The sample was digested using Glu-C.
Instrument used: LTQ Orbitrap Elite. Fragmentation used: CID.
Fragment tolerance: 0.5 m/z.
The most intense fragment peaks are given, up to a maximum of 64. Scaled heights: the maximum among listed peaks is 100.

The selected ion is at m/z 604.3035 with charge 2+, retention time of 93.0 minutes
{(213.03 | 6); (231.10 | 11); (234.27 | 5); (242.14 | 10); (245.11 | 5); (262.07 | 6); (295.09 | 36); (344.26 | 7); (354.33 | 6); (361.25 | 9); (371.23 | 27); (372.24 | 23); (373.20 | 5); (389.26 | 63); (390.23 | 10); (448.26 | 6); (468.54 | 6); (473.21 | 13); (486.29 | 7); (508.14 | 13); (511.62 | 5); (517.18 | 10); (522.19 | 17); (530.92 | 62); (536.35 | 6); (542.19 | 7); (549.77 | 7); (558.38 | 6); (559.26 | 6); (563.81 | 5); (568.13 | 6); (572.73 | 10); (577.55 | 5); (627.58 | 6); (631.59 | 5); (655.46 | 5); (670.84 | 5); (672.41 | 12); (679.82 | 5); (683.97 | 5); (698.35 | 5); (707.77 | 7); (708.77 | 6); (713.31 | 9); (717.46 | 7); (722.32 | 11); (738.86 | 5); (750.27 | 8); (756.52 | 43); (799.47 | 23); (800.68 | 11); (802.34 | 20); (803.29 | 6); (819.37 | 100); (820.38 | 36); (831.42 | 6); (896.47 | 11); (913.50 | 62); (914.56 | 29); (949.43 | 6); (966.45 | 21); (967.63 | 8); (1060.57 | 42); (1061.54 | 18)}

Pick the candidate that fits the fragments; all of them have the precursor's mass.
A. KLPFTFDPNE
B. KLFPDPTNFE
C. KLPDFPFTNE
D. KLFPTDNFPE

Selected: B, KLFPDPTNFE. The b and y ions that match come to 7 for A, 12 for B, 6 for C and 9 for D.

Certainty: 98%
Assignments:
m/z 819.37: y7
m/z 389.26: b3
m/z 913.50: b8
m/z 530.92: b9(2+)
m/z 1060.57: b9
m/z 820.38: y7+i
m/z 295.09: y2
m/z 914.56: b8+i
m/z 371.23: b3-18
m/z 799.47: b7
m/z 966.45: y8
m/z 802.34: y7-17
m/z 896.47: b8-17
m/z 722.32: y6
m/z 242.14: b2
m/z 390.23: b3+i
m/z 361.25: a3
m/z 967.63: y8+i
m/z 486.29: b4
m/z 803.29: y7-17+i
m/z 949.43: y8-17
m/z 698.35: b6